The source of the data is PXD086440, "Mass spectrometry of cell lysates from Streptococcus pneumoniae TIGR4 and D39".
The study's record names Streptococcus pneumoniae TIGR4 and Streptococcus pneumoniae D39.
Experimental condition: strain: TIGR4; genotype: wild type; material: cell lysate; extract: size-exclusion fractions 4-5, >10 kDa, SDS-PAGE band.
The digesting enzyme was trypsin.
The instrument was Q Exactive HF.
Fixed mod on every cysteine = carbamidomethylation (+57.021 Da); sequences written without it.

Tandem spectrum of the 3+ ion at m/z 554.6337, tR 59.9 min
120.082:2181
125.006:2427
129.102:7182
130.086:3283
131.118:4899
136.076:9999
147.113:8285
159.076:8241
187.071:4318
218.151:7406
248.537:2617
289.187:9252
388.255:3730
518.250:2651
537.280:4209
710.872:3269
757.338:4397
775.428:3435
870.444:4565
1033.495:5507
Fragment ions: 147.113 = y1, 218.151 = y2, 289.187 = y3, 388.255 = y4, 710.872 = y12^2, 129.102 = y1-H2O, 130.086 = y1-NH3, 775.428 = y7-H2O, 136.076 = imm Y
Leading candidate: IQNLREDELYVAAK 0.90
Modified residues: none | Monoisotopic mass: 1660.8784 Da | Precursor mass error: +0.5 ppm | Matched intensity: 55% | Cleavages seen: 5 of 13 | Precursor neutral mass: 1660.879 Da